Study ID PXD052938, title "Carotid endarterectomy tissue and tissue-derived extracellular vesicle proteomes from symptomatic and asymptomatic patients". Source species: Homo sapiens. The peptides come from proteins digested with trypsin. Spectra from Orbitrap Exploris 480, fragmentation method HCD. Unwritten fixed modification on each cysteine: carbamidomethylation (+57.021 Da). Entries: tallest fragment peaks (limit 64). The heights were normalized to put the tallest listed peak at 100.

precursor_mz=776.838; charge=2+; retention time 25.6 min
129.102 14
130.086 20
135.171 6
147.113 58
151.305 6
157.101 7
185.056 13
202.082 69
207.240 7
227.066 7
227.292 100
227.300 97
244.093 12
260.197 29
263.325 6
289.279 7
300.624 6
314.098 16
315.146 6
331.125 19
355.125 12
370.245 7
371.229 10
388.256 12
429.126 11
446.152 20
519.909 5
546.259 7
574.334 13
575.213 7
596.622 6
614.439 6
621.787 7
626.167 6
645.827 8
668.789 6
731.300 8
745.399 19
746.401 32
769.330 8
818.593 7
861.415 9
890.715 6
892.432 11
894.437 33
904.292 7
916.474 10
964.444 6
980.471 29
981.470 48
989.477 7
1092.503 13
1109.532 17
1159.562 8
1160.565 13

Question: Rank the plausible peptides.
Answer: SNEDQSM(ox)GNWQIK
Conf.: 0.99

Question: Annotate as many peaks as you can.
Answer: b2 202.082, y1 147.113, y2 260.197, y1-NH3 130.086, b4 446.152, b3 331.125, y6 745.399, b3-NH3 314.098, y1-H2O 129.102, b2-NH3 185.056, y4 574.334, y3 388.256, y7 892.432, b4-NH3 429.126, y3-NH3 371.229, y3-H2O 370.245

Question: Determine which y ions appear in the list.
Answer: y1, y2, y3, y4, y6 and y7.

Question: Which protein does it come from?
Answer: Prelamin-A/C (LMNA, P02545), residues 458 to 470.